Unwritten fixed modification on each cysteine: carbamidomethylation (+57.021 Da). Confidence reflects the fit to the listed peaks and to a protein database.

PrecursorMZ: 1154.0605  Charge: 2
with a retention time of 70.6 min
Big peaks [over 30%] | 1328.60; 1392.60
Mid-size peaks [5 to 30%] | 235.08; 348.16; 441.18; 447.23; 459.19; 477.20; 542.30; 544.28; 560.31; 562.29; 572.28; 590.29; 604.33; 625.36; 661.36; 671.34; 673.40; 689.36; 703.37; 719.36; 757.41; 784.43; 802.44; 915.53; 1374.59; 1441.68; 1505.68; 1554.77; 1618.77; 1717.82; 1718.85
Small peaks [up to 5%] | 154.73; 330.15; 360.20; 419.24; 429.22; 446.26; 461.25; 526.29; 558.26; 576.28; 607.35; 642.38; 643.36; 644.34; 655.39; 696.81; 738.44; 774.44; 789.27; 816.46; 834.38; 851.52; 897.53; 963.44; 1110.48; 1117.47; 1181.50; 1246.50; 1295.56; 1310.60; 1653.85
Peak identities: 446.26 (y4), 604.33 (y6), 719.36 (y7), 834.38 (y8), 963.44 (y9), 1110.48 (y10), 1181.50 (y11), 1295.56 (y12), 1392.60 (y13), 696.81 (y13++), 1505.68 (y14), 1618.77 (y15), 1717.82 (y16), 477.20 (b4), 590.29 (b5), 689.36 (b6), 802.44 (b7), 915.53 (b8), 1328.60 (y13-CH4SO), 1374.59 (y13-H2O), 1441.68 (y14-CH4SO), 1554.77 (y15-CH4SO), 459.19 (b4-H2O), 526.29 (b5-CH4SO), 572.28 (b5-H2O), 625.36 (b6-CH4SO), 671.34 (b6-H2O), 738.44 (b7-CH4SO), 784.43 (b7-H2O), 851.52 (b8-CH4SO), 897.53 (b8-H2O), 562.29 (a5), 661.36 (a6), 774.44 (a7), 235.08 (int. SM(+15.99)), 348.16 (int. LSM(+15.99)), 360.20 (int. M(+15.99)LV), 447.23 (int. SM(+15.99)LV), 461.25 (int. LSM(+15.99)L)
ID: ELSM(+15.99)LVLLPNAM(+15.99)EDDGTGLEK - 0.99
Formula: C97H163N23O37S2
Precursor mass error: +1.9 ppm
Intensity explained: 81%
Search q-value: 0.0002
Species: Danio rerio
Precursor neutral mass: 2306.106 Da
Stretches of unproven order: E1-M4, G16-T17, G18-K21

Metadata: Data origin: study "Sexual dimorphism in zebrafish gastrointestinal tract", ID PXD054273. Material from Danio rerio was analysed. Recorded for this sample: material: gastrointestinal tract. The enzyme used for digestion was trypsin. Setup: Q Exactive HF, HCD.